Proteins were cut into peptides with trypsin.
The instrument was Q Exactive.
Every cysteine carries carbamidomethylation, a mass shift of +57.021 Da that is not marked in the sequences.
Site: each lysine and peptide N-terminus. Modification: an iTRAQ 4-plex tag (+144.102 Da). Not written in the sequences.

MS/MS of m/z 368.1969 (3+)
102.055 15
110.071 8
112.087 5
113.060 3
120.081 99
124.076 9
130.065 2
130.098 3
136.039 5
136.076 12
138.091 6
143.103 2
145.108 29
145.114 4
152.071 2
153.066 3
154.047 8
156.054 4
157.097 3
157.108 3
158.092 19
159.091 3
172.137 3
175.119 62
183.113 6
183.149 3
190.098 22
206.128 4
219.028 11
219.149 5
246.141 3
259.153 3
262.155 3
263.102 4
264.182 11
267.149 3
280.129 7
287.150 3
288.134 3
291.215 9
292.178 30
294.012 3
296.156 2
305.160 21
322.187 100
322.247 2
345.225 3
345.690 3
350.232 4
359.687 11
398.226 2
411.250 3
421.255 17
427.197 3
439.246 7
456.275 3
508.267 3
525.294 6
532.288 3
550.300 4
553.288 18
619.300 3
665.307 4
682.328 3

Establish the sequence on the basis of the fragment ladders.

In neutral form, the 3+ precursor at m/z 368.1969 has a mass of 1101.569 Da.

y series, reading in from the C-terminus, initial value water plus a proton (19.018):
y1 175.119: +156.101 = R
y2 322.187: +147.068 = F
y3 421.255: +99.068 = V
y4 550.300: +129.045 = E
What remains between the final y ion and the whole peptide (MH+)? 552.28 = a gap that this step does not resolve

b ladder, read from the N-terminal end, beginning with a proton (1.007):
b1 292.178: +291.171 = F with the terminal +144.10
b2 439.246: +147.068 = F
b3 553.288: +114.042 = N
b4 682.328: +129.040 = E
Delta (MH+ - H2O - last b): 402.24 = a gap that this step does not resolve

So the match is FFNEVFR, and its mass works out to 1101.573 Da.

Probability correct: 0.99
Peaks accounted for: 102.055 is Imm-E; 112.087 is Imm-R-NH3; 120.081 is Imm-F; 145.108 is tag ion; 157.108 is y1-H2O; 158.092 is y1-NH3; 175.119 is y1; 264.182 is a1; 292.178 is b1; 305.160 is y2-NH3; 322.187 is y2; 411.250 is a2; 421.255 is y3; 439.246 is b2; 525.294 is a3; 532.288 is y4-H2O; 550.300 is y4; 553.288 is b3; 665.307 is b4-NH3; 682.328 is b4